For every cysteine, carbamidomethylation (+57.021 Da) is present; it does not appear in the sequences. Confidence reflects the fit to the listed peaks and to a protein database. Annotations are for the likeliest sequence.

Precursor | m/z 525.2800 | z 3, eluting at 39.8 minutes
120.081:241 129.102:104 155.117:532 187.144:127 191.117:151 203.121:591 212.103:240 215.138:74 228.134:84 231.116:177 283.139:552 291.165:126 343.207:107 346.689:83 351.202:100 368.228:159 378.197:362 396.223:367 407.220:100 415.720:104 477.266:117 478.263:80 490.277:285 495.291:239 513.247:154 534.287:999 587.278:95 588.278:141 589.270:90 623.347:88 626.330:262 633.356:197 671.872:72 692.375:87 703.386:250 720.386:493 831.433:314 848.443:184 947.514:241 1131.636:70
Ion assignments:
- 291.165: y3 +SGK
- 378.197: y4 +S
- 477.266: y5 +V
- 534.287: y6 +G
- 633.356: y7 +V
- 720.386: y8 +S
- 848.443: y9 +Q
- 947.514: y10 +V
- 1131.636: y12 +AI
- 623.347: y13^2 +N
- 671.872: y14^2 +P
- 231.116: b2 +VM
- 513.247: b5 +PNA
- 626.330: b6 +I
- 129.102: y1-H2O
- 415.720: y9-H2O^2
- 203.121: a2
- 212.103: internal PN
- 228.134: internal VQ
- 283.139: internal PNA
- 396.223: internal PNAI
- 495.291: internal PNAIV
ID: VMPNAIVQSVGVSSGK picked at isotope +1, probability 0.90
Modifications: none
Elemental formula: C67H117N19O22S
Calculated mass: 1571.8341 Da
Matched intensity: 66%
From protein: Apoptosis-inducing factor 1, mitochondrial (AIFM1, O95831)
Precursor neutral mass: 1572.818 Da (M+1 peak)

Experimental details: organism=Homo sapiens. The digestion used trypsin. Fragmentation by HCD.